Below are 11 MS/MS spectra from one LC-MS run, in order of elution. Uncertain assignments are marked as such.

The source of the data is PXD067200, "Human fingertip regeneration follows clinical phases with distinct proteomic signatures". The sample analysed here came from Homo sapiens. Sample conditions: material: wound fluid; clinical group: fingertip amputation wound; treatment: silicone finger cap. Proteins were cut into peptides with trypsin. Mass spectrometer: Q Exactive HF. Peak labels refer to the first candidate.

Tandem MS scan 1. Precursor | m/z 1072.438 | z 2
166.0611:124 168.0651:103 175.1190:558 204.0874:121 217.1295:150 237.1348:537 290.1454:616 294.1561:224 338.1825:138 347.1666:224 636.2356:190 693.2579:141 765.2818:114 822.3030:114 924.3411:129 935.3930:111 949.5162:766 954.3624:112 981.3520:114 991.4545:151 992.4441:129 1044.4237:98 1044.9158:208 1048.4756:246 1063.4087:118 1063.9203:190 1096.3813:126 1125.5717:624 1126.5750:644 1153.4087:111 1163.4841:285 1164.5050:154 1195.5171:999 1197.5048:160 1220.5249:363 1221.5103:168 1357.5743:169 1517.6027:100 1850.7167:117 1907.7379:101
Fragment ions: 175.12: y1; 237.13: b2; 290.15: y2; 338.18: b3; 693.26: y5; 822.30: y6; 924.34: b7; 935.39: y7; 954.36: y15²⁺; 981.35: b8; 1048.48: y8; 1063.41: prec-H2O²⁺; 1063.92: prec-NH3²⁺; 1096.38: b9; 1163.48: y9; 1220.52: y10; 1357.57: y11; 1517.60: y12; 1907.74: y15
Best candidate: VHTEC(cam)C(cam)HGDLLEC(cam)AD(cam)DR, very low; VHTEC(cam)C(cam)HGDLLE(cam)C(cam)ADDR, very low; VHTEC(cam)C(cam)HGDLLEC(cam)ADD(cam)R, very low
Measured neutral mass: 2142.861 Da

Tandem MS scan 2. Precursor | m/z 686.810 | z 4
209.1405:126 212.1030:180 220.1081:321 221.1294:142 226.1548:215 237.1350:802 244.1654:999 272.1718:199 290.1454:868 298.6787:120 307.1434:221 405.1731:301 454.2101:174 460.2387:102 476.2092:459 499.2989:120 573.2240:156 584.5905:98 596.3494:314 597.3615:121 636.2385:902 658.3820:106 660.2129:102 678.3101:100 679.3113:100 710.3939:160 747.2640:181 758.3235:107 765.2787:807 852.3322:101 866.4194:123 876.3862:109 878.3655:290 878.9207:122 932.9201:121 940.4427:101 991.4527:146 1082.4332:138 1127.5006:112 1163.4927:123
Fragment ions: 209.14: int(VH-CO); 237.14: int(VH); 290.15: y2; 405.17: y3; 476.21: y4; 636.24: y5; 658.38: b6; 747.26: y6-H2O; 765.28: y6; 878.37: y7; 991.45: y8; 1163.49: y10
Best candidate: VTDLTKVHTEC(cam)C(cam)HGDLLEC(cam)ADDR, high
Elemental formula: C110H178N34O42S3 | Backbone bonds with an ion: 9 of 22 | Measured neutral mass: 2743.211 Da | Cleavage: one end was not made by the enzyme

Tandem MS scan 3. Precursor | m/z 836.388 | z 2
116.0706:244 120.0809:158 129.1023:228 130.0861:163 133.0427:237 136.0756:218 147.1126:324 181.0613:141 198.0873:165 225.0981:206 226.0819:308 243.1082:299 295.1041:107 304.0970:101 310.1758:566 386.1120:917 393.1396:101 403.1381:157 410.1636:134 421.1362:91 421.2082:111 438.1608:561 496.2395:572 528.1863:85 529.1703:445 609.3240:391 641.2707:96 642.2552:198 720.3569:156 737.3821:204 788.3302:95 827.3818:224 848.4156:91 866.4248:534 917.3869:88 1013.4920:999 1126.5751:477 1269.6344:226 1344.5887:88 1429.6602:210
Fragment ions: 120.08: imm F; 129.10: y1-H2O; 130.09: y1-NH3; 133.04: imm C(cam); 136.08: imm Y; 147.11: y1; 225.10: b2-H2O; 226.08: b2-NH3; 243.11: b2; 304.10: int(C(cam)E(me)); 310.18: y2; 386.11: b3-NH3; 403.14: b3; 421.21: y3-H2O; 496.24: y4; 528.19: b4-H2O; 529.17: b4-NH3; 609.32: y5; 641.27: b5-H2O; 642.26: b5-NH3; 720.36: y6-NH3; 737.38: y6; 827.38: prec-H2O²⁺; 848.42: y7-H2O; 866.42: y7; 917.39: b7-H2O; 1013.49: y8; 1126.58: y9; 1269.63: y10; 1344.59: b11-H2O; 1429.66: y11
Best candidate: QNC(cam)E(me)LFEQLGEYK, high
Elemental formula: C73H110N18O25S | Backbone bonds with an ion: 10 of 12 | Measured neutral mass: 1670.761 Da

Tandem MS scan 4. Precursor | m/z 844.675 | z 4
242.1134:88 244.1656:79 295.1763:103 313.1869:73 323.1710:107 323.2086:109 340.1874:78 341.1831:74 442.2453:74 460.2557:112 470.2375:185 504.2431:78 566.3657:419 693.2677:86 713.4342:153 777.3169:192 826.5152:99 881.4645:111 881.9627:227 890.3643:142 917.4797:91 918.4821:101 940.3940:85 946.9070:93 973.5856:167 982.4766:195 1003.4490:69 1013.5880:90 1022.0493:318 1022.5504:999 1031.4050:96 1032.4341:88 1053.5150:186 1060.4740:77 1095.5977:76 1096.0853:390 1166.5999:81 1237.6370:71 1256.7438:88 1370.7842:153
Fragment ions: 242.11: int(GPS); 244.17: y2; 323.21: int(PPK); 340.19: int(PEL); 341.18: int(GPSV); 566.37: y5; 693.27: b11²⁺; 713.43: y6; 777.32: b13²⁺; 826.52: y7; 890.36: b15²⁺; 946.91: b16²⁺; 973.59: y8; 1003.45: b17²⁺; 1060.47: b19²⁺; 1256.74: y11; 1370.78: y13
Best candidate: SC(cam)D(cam)TPPPC(cam)PRC(cam)PAPELLGGPSVFLFPPKPK, very low; (cam)-SC(cam)DTPPPC(cam)PRC(cam)PAPELLGGPSVFLFPPKPK, very low
Measured neutral mass: 3374.671 Da

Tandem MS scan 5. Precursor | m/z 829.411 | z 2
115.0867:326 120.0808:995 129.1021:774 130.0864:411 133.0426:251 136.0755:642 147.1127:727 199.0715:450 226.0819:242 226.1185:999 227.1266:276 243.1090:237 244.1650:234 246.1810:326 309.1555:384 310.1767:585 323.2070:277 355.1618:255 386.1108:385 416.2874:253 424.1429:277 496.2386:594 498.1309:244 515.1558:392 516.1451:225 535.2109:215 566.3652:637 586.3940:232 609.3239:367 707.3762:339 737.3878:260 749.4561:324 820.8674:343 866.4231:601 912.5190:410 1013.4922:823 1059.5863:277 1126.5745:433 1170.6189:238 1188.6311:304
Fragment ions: 120.08: imm F; 129.10: y1-H2O; 130.09: y1-NH3; 136.08: imm Y; 147.11: y1; 246.18: y2; 355.16: int(PQT(fo)); 416.29: y4; 586.39: y6; 707.38: y12²⁺; 749.46: y7; 912.52: y8; 1059.59: y9; 1170.62: y10-H2O; 1188.63: y10
Best candidate: EDPQT(fo)FYYAVAVVK, high
Elemental formula: C78H112N16O24 | Backbone bonds with an ion: 9 of 13 | Measured neutral mass: 1656.807 Da

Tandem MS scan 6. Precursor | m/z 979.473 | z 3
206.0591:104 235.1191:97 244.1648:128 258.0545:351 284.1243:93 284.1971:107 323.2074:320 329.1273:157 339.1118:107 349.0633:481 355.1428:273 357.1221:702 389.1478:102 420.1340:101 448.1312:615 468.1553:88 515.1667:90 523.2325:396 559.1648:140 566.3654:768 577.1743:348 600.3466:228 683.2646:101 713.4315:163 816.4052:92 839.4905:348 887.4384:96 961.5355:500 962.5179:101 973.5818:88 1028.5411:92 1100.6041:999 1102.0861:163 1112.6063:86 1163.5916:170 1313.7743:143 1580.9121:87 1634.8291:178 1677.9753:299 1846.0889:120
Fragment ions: 244.16: y2; 323.21: int(PPK); 329.13: int(C(cam)PA); 349.06: b2; 355.14: int(C(cam)PP); 389.15: int(C(cam)VE); 420.13: a3; 448.13: b3; 523.23: int(PPC(cam)PA); 559.16: b4-H2O; 566.37: y5; 577.17: b4; 713.43: y6; 839.49: y16²⁺; 973.58: y8; 1100.60: y21²⁺; 1313.77: y12; 1580.91: y15; 1677.98: y16
Best candidate: (fo)-C(cam)C(cam)VEC(cam)PPC(cam)PAPPVAGPSVFLFPPKPK, low
Measured neutral mass: 2935.397 Da

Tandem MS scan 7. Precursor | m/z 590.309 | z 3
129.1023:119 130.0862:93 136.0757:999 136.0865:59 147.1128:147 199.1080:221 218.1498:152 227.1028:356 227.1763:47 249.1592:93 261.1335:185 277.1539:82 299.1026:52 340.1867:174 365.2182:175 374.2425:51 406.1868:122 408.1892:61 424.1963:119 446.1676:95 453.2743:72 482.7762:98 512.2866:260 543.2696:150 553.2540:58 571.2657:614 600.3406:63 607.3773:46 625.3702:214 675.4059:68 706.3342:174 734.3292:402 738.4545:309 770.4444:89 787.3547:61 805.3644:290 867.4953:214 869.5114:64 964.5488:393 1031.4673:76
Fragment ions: 129.10: y1-H2O; 130.09: y1-NH3; 136.08: imm Y; 136.09: a1; 147.11: y1; 199.11: int(PE-CO); 218.15: y2; 227.10: int(PE); 227.18: int(LL); 261.13: b2; 340.19: int(PEL); 365.22: y3; 374.24: int(LLF); 406.19: b3-H2O; 408.19: int(PYF); 424.20: b3; 482.78: y8²⁺; 512.29: y4; 543.27: a4; 553.25: b4-H2O; 571.27: b4; 600.34: int(PELLF); 625.37: y5; 706.33: a5; 734.33: b5; 738.45: y6; 787.35: b6-H2O; 805.36: b6; 867.50: y7; 964.55: y8; 1031.47: b8
Best candidate: (+26)-HPYFYAPELLFFAK, high
Backbone bonds with an ion: 12 of 13 | Measured neutral mass: 1767.905 Da

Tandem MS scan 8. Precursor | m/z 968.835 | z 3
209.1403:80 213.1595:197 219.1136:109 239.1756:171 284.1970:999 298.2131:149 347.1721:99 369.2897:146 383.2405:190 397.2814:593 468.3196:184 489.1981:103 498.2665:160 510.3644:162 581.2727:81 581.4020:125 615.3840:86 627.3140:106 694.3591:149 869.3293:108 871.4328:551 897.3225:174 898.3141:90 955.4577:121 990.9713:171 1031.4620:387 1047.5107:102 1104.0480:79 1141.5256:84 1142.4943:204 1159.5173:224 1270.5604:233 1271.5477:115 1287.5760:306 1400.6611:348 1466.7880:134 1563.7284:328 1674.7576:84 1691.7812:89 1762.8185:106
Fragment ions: 298.21: int(LIA); 383.24: y3; 397.28: int(VLIA); 489.20: int(PFDE); 627.31: y5; 871.43: y7; 1031.46: y8; 1142.49: y9-NH3; 1159.52: y9; 1270.56: y10-NH3; 1287.58: y10; 1400.66: y11; 1563.73: y12; 1674.76: y13-NH3; 1691.78: y13
Best candidate: HFKGLVLIAFSQYLQQC(cam)PFDEHVK, high
Elemental formula: C136H202N34O35S | Backbone bonds with an ion: 9 of 23 | Measured neutral mass: 2903.483 Da | Cleavage: one end was not made by the enzyme

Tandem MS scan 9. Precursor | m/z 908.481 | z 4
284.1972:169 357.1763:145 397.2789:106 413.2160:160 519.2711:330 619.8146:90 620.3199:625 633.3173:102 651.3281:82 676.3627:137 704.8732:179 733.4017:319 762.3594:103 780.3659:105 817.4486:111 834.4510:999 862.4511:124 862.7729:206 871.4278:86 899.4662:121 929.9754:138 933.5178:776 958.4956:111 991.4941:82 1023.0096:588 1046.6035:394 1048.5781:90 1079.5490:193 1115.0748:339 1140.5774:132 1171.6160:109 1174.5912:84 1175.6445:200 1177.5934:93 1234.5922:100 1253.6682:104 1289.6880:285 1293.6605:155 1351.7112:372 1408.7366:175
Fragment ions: 357.18: int(LNE); 519.27: y4; 619.81: b11²⁺; 620.32: y5; 676.36: b12²⁺; 733.40: y6; 834.45: y7; 929.98: b17²⁺; 933.52: y8; 1023.01: b18²⁺; 1046.60: y9; 1079.55: b19²⁺; 1115.07: b20²⁺; 1171.62: b21²⁺; 1175.64: y10; 1289.69: y11; 1351.71: b12
Best candidate: SGNTFRPEVHLLPPPSEE(cam)LALNELVTLTC(cam)LAR, very low; SGNTFRPEVHLLPPPSE(cam)ELALNELVTLTC(cam)LAR, very low
Measured neutral mass: 3629.895 Da

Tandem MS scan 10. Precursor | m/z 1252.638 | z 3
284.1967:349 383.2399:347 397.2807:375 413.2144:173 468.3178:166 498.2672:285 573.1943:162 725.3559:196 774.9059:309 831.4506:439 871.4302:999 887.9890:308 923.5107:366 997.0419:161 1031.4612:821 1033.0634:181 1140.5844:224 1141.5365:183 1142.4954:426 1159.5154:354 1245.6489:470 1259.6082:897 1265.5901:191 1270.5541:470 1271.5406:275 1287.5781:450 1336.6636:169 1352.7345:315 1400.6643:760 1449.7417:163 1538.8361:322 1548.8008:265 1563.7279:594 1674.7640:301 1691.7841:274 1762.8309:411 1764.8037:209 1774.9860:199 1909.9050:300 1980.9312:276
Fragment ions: 284.20: int(ALV); 383.24: y3; 397.28: int(ALVL); 498.27: y4; 871.43: y7; 1031.46: y8; 1033.06: b18²⁺; 1142.50: y9-NH3; 1159.52: y9; 1245.65: y21²⁺; 1270.55: y10-NH3; 1287.58: y10; 1400.66: y11; 1563.73: y12; 1674.76: y13-NH3; 1691.78: y13; 1762.83: y14; 1909.91: y15; 1980.93: y16
Best candidate: FK(cm)DLGEENFKALVLIAFAQYLQQC(cam)PFEDHVK, very low; FKDLGEENFK(cm)ALVLIAFAQYLQQC(cam)PFEDHVK, very low
Measured neutral mass: 3754.892 Da

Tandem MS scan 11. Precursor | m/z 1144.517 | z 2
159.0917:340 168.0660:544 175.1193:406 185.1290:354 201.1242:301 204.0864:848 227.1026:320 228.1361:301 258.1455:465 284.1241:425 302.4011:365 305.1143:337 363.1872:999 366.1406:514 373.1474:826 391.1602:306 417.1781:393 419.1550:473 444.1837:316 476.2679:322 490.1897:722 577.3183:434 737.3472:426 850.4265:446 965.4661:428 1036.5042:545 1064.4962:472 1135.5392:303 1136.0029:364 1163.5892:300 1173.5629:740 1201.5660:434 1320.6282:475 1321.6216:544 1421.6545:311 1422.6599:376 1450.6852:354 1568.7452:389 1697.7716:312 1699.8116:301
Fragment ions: no assignments
Best candidate: unassigned
Measured neutral mass: 2287.019 Da